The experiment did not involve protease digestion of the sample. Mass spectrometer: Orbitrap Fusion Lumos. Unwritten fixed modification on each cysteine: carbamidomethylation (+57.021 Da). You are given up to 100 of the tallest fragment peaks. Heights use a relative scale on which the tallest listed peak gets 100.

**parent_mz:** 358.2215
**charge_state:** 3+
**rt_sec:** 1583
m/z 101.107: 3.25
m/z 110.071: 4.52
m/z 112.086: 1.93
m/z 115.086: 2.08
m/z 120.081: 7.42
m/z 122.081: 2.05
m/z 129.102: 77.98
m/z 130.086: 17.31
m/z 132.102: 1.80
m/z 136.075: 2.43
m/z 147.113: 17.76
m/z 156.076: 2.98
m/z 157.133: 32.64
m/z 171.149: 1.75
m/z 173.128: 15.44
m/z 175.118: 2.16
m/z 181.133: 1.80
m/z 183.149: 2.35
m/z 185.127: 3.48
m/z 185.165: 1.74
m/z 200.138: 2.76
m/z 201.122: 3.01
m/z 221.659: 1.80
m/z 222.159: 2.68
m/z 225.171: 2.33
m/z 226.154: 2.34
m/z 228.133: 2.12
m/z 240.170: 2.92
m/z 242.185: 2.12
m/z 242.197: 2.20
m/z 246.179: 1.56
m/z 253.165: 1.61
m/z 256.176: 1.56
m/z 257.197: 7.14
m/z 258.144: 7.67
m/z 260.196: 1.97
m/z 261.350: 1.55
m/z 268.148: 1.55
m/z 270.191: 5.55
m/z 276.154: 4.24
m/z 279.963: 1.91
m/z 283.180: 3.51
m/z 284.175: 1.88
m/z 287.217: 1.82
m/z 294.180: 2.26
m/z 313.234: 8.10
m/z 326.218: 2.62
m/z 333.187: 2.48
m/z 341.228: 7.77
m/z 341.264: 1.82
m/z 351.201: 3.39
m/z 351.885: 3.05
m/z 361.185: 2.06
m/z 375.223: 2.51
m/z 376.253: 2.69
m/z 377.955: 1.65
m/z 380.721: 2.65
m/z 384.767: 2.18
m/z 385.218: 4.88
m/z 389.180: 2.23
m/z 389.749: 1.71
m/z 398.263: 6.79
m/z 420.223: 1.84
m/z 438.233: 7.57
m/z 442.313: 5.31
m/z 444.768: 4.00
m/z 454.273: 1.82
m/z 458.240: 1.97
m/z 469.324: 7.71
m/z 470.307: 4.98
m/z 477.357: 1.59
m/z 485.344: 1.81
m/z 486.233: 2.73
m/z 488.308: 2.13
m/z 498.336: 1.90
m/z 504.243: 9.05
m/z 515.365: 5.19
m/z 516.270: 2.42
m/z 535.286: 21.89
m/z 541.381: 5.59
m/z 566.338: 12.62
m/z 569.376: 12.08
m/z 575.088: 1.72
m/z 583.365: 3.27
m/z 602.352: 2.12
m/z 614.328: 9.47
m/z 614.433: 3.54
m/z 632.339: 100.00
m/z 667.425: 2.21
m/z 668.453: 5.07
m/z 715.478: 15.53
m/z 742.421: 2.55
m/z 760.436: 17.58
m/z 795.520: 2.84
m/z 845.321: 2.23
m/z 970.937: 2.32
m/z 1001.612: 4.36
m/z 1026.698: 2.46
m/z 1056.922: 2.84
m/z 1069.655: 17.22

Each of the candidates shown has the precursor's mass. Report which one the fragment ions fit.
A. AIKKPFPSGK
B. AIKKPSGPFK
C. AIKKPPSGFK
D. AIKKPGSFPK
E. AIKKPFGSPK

Answer: C, AIKKPPSGFK. Matching b and y ions: 9 for A, 10 for B, 12 for C, 9 for D and 9 for E.

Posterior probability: 0.99
Marked peaks:
ion	m/z
y6	632.339
y1-H2O	129.102
a2	157.133
y5	535.286
y1	147.113
y7	760.436
y1-NH3	130.086
y6-H2O	614.328
y4	438.233
imm. F	120.081
internal KK	257.197
y9	1001.612
y8++	444.768
b2	185.127
y3	351.201
imm. K	101.107
internal PPSGF	486.233
y7++	380.721
y7-H2O	742.421
internal KP	226.154
y2	294.180
internal PSGF	389.180
internal IK	242.185
y4-H2O	420.223
y5++	268.148
Further peaks fit a co-eluting peptide: RIAKNLVEK, 3+, precursor 357.56. Ions: b2 270.191, y2 276.154, b3 341.228, y3 375.223, b4 469.324, y4 488.308, b5 583.365, y5 602.352, b7 795.520